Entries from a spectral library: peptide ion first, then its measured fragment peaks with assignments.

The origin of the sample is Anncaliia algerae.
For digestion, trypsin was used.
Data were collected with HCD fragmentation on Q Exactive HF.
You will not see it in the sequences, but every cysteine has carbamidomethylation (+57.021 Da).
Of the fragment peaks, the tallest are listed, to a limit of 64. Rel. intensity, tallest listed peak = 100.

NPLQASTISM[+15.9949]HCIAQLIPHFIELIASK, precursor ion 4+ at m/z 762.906
mz:1154.656 i:100 ann:y_10
mz:577.833 i:71 ann:y_10²⁺
mz:325.187 i:48 ann:b_3
mz:235.119 i:43 ann:internal-PH
mz:308.160 i:41 ann:b_3-NH3
mz:212.103 i:36 ann:b_2
mz:920.545 i:35 ann:y_8
mz:234.145 i:30 ann:y_2
mz:921.534 i:28
mz:307.176 i:27 ann:b_3-H2O
mz:305.181 i:25 ann:y_3
mz:737.396 i:23 ann:internal-PHFIEL
mz:529.306 i:23 ann:y_9²⁺
mz:183.149 i:21 ann:internal-PL-CO
mz:266.150 i:20
mz:200.103 i:18 ann:internal-QA
mz:147.113 i:18 ann:y_1
mz:195.076 i:18 ann:b_2-NH3
mz:291.134 i:18
mz:184.108 i:17 ann:a_2
mz:129.102 i:17 ann:y_1-H2O
mz:773.478 i:17 ann:y_7
mz:436.220 i:16 ann:b_4-NH3
mz:110.072 i:15 ann:Imm-H
mz:624.315 i:15 ann:internal-PHFIE
mz:850.481 i:15
mz:339.203 i:15 ann:internal-PLQ
mz:242.150 i:15 ann:internal-LQ
mz:207.125 i:14 ann:internal-PH-CO
mz:101.071 i:13 ann:Imm-Q
mz:313.187 i:12 ann:internal-LQA
mz:377.184 i:12
mz:660.390 i:12 ann:y_6
mz:1057.595 i:11 ann:y_9
mz:193.133 i:11
mz:130.086 i:11 ann:y_1-NH3
mz:453.246 i:11 ann:b_4
mz:608.774 i:10
mz:211.144 i:10 ann:internal-PL
mz:866.124 i:9 ann:y_23³⁺
mz:531.350 i:9 ann:y_5
mz:418.265 i:9 ann:y_4
mz:534.300 i:8
mz:834.891 i:8 ann:b_15²⁺
mz:166.061 i:8
mz:221.128 i:8
mz:382.186 i:8 ann:internal-PHF
mz:1267.736 i:8 ann:y_11
mz:774.467 i:8
mz:249.123 i:8
mz:721.347 i:8
mz:866.785 i:7
mz:495.269 i:7 ann:internal-IPHF
mz:216.134 i:7 ann:y_2-H2O
mz:842.778 i:7
mz:851.470 i:7
mz:524.281 i:7 ann:b_5
mz:842.434 i:7
mz:131.118 i:7
mz:770.867 i:6 ann:b_14²⁺
mz:663.797 i:6
mz:729.345 i:6
mz:845.129 i:6
mz:1216.539 i:6
How sure: confident